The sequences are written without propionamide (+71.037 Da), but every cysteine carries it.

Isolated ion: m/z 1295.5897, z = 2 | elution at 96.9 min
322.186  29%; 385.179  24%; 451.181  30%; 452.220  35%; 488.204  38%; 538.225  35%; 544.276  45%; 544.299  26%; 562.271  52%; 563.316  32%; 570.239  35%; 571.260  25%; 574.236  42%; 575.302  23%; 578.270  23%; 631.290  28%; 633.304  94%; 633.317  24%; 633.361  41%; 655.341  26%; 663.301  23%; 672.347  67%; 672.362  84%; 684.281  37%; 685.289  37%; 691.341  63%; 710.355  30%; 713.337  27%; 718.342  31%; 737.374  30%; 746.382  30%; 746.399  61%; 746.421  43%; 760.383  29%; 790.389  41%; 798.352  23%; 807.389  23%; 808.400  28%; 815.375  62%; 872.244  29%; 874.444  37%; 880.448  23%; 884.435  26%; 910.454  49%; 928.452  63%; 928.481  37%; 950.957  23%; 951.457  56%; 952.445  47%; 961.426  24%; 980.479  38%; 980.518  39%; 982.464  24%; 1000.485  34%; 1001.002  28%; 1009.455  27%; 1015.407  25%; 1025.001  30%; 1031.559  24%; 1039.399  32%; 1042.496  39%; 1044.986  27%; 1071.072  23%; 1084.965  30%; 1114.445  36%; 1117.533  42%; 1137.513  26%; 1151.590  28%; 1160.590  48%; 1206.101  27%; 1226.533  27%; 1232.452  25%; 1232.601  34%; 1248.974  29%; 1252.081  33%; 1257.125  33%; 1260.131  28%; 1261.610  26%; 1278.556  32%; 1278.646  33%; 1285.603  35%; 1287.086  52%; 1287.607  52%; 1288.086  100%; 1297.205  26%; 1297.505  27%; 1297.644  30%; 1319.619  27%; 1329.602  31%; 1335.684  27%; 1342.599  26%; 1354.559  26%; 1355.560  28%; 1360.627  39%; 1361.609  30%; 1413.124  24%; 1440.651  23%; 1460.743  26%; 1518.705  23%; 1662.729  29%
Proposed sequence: NEDLTELLNGMDEELDSPEELGK
Posterior probability: 90%
PTMs: none | Elemental formula: C107H172N26O46S | Backbone bonds with an ion: 7 of 22 | Protein match: Ankyrin-3 (ANK3, Q12955) | Organism: Homo sapiens | Measured neutral mass: 2589.165 Da
Assignments: y5 at 575.302 | y6 at 672.362 | y12 at 1360.627 | y15 at 1662.729 | y18(2+) at 1009.455 | b7 at 815.375 | b8 at 928.452 | b9 at 1042.496 | y6-NH3 at 655.341 | y12-H2O at 1342.599 | b6-H2O at 684.281 | b7-NH3 at 798.352 | b8-H2O at 910.454 | precursor-NH3(2+) at 1287.086

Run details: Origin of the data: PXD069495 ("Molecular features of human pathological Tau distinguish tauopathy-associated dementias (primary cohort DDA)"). Taxonomy: Homo sapiens. The sample: material: cerebral cortex; clinical group: chronic traumatic encephalopathy; extract: sarkosyl-insoluble fraction. Proteins were subjected to digestion with trypsin. Analysis was carried out on timsTOF Pro.